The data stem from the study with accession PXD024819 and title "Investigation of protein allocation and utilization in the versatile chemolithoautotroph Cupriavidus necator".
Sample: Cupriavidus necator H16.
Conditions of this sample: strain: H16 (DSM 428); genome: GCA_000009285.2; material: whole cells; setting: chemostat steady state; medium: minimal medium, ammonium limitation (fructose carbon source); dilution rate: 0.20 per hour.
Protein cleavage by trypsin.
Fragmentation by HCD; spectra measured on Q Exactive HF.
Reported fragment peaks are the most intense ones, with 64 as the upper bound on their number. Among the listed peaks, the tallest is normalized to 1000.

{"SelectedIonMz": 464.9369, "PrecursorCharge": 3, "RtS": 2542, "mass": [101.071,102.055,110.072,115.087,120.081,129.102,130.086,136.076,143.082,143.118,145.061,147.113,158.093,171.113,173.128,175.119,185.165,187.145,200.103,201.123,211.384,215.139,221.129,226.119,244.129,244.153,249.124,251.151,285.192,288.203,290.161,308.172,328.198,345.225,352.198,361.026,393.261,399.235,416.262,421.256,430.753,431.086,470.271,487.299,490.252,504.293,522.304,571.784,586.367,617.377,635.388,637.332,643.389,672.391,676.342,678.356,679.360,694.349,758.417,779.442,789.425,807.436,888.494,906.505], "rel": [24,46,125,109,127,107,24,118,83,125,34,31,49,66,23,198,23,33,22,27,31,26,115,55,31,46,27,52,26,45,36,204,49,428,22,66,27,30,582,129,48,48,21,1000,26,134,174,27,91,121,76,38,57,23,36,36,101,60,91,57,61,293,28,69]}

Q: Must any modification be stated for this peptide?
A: Yes, the following: deamidation on N7.

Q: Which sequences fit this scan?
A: GIHLTIN(deam)GVAAGLR
Match confidence: almost certain

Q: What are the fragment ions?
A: 110.072 [imm. H]; 115.087 [internal-AA-CO]; 143.082 [internal-AA]; 143.118 [a2+]; 158.093 [y1-NH3+]; 171.113 [b2+]; 175.119 [y1+]; 187.145 [internal-LT-CO]; 200.103 [internal-AAG]; 215.139 [internal-LT]; 244.153 [y5++]; 251.151 [internal-IH]; 288.203 [y2+]; 290.161 [b3-H2O+]; 308.172 [b3+]; 328.198 [y3-NH3+]; 345.225 [y3+]; 352.198 [internal-HLT]; 393.261 [a4+]; 399.235 [y4-NH3+]; 416.262 [y4+]; 421.256 [b4+]; 470.271 [y5-NH3+]; 487.299 [y5+]; 504.293 [b5-H2O+]; 522.304 [b5+]; 586.367 [y6+]; 617.377 [b6-H2O+]; 635.388 [b6+]; 643.389 [y7+]; 758.417 [y8+]; 779.442 [a8+]; 789.425 [b8-H2O+]; 807.436 [b8+]; 888.494 [b9-H2O+]; 906.505 [b9+]

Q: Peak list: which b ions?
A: b2, b3, b4, b5, b6, b8 and b9.